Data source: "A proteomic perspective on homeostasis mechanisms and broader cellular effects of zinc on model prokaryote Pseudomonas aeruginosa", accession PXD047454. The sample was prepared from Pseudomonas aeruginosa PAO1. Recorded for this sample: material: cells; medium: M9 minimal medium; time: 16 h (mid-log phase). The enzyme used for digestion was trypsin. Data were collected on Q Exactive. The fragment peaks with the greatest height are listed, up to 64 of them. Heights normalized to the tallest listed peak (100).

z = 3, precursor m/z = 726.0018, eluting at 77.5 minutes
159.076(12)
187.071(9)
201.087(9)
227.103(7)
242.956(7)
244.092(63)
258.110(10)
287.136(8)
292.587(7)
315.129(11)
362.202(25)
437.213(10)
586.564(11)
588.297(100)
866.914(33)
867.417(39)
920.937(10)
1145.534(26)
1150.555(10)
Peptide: GADAEPTTHFGYQNVPESQK [good]
Chemical formula: C94H138N26O34; Monoisotopic mass: 2174.9869 Da; Matched intensity: 82%; Backbone bonds with an ion: 5 of 19; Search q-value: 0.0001; From protein: Ubiquinone/menaquinone biosynthesis C-methyltransferase UbiE (ubiE, Q9HUC0); Protein's organism: Pseudomonas aeruginosa; Measured neutral mass: 2174.984 Da; Order not fixed by the main ion series: G1-D3, P6-V15, P16-E17, S18-K20
Explained peaks: int. AD-CO = 159.076; int. AD = 187.071; int. AE = 201.087; int. EP = 227.103; b3 = 244.092; int. ADA = 258.110; a4 = 287.136; b4 = 315.129; y3 = 362.202; int. PTTH = 437.213; y5 = 588.297; y15^2 = 866.914; y15^2 M+1 = 867.417